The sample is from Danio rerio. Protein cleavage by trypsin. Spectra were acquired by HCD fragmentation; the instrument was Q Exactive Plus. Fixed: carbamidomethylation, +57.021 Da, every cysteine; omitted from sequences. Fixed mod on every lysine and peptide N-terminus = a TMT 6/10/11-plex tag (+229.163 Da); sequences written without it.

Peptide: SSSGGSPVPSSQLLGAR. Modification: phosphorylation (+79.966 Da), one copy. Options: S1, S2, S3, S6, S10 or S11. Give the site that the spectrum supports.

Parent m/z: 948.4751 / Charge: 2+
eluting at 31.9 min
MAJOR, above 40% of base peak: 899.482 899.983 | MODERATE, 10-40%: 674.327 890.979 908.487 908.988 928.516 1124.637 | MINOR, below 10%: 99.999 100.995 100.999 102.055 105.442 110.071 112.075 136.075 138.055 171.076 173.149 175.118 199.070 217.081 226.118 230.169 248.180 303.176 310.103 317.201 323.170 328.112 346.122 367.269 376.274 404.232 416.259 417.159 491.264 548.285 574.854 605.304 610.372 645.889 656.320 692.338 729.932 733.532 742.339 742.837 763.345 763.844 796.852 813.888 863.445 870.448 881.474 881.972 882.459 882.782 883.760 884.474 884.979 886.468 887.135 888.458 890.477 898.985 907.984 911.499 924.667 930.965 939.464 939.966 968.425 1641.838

The signal assigned to b3 at 491.264, b4 at 548.285 and b5 at 605.304 is compatible with S6 and not with S3. Supporting ion data: b2 at 404.232, b3 at 491.264 and b5 at 605.304. Fit: S6, not S2. Ion evidence (y9 at 928.516, b8 at 968.425 and y11 at 1124.637) fits S6, not S10. With the modification at S6, the peptide reads SSSGGS[+79.9663]PVPSSQLLGAR.

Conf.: 99%
Marked peaks:
175.118	y1
230.169	tag ion
303.176	y3
317.201	b1
404.232	b2
416.259	y4
491.264	b3
548.285	b4
605.304	b5
674.327	b6-98
870.448	b8-98
899.482	p-98(2+)
899.983	p-98(2+) M+1
928.516	y9
939.464	p-18(2+)
939.966	p-17(2+)
968.425	b8
1124.637	y11